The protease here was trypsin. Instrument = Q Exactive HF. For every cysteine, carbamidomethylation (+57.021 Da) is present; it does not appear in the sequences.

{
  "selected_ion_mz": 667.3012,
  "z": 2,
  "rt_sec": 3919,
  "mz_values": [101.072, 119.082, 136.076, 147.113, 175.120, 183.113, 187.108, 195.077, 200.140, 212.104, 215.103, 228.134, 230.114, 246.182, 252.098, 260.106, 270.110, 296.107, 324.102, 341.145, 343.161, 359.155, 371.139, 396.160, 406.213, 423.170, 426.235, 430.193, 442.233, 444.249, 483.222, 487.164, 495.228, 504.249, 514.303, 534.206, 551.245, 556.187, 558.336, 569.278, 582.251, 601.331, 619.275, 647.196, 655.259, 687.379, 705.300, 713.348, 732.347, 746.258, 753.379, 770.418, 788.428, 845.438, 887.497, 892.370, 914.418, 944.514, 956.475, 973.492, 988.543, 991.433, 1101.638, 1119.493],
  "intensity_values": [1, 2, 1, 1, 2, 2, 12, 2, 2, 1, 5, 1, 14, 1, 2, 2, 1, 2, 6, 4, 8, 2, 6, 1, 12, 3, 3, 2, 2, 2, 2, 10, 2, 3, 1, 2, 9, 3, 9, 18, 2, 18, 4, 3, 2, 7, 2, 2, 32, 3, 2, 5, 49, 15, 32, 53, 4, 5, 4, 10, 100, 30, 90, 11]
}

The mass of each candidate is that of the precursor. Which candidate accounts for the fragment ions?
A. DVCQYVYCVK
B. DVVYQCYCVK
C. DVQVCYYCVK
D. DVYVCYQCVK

C, that is, DVQVCYYCVK. Ion types: b and y; matched: 6 for A, 6 for B, 11 for C and 5 for D.

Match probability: 99%
Fragment ions: 101.072 [Q immonium] | 136.076 [Y immonium] | 147.113 [y1] | 187.108 [a2] | 215.103 [b2] | 246.182 [y2] | 343.161 [b3] | 406.213 [y3] | 423.170 [VCY internal] | 442.233 [b4] | 487.164 [CYY internal] | 569.278 [y4] | 647.196 [CYYC internal] | 732.347 [y5] | 892.370 [y6] | 991.433 [y7] | 1119.493 [y8]
Another precursor seems to contribute: TQITVTEVNVAR (2+), giving 175.120 [y1] | 230.114 [b2] | 444.249 [b4] | 558.336 [y5] | 687.379 [y6] | 788.428 [y7] | 887.497 [y8] | 988.543 [y9]